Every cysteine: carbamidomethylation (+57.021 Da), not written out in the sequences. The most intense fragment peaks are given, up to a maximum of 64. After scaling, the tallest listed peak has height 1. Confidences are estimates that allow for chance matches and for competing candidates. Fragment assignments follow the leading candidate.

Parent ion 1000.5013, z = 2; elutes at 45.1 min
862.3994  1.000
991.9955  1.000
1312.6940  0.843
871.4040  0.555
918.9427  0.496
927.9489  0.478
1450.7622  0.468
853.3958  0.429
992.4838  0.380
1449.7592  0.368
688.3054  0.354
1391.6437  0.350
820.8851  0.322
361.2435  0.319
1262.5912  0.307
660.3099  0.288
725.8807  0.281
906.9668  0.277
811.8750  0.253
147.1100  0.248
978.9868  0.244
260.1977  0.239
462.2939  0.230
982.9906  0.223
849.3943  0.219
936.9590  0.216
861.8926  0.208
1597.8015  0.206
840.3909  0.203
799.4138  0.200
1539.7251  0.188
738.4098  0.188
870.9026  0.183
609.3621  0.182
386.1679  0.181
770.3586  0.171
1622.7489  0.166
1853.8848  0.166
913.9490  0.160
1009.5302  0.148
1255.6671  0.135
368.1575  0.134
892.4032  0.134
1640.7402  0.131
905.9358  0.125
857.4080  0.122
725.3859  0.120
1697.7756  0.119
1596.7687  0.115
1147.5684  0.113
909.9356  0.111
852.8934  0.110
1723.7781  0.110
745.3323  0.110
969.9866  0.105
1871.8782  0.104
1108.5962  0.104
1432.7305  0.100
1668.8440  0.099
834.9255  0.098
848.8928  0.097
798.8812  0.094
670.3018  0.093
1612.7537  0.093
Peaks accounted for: 147.1100 y1 +K | 260.1977 y2 +L | 361.2435 y3 +T | 462.2939 y4 +T | 609.3621 y5 +F | 738.4098 y6 +E | 1009.5302 y8 +RD | 1108.5962 y9 +V | 1255.6671 y10 +F | 1312.6940 y11 +G | 1449.7592 y12 +H | 725.3859 y12++ | 688.3054 b7 | 745.3323 b8 +G | 892.4032 b9 +F | 1147.5684 b11 +VR | 1262.5912 b12 +D | 1391.6437 b13 +E | 870.9026 b16++ +FTT | 1853.8848 b17 +L | 1432.7305 y12-NH3 | 386.1679 b5-H2O | 670.3018 b7-H2O | 1622.7489 b15-NH3 | 811.8750 b15-NH3++ | 1723.7781 b16-NH3 | 861.8926 b16-H2O++ | 862.3994 b16-NH3++ | 918.9427 b17-NH3++ | 660.3099 a7 | 991.9955 precursor-NH3++ | 1450.7622 y12 isotope
Best candidate: STGSAFHGFVRDEFTTLK 0.99
Formula: C90H134N24O28 | Intensity explained: 59% | Bonds covered: 12 of 17 | Protein: Uricase (SMACR_02127, A0A8S8ZWE1) | Location: 167-184 | Neutral mass: 1998.988 Da

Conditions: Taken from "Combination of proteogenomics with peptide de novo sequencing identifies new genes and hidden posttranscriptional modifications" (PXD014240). Sample from Sordaria macrospora. The sample: strain: R19027 (wild type); genotype: wild type; genome: PRJNA391581; material: mycelium; time: 7 days; medium: BMM liquid medium; method: trypsin digestion, pH 8. The peptides result from digestion with trypsin.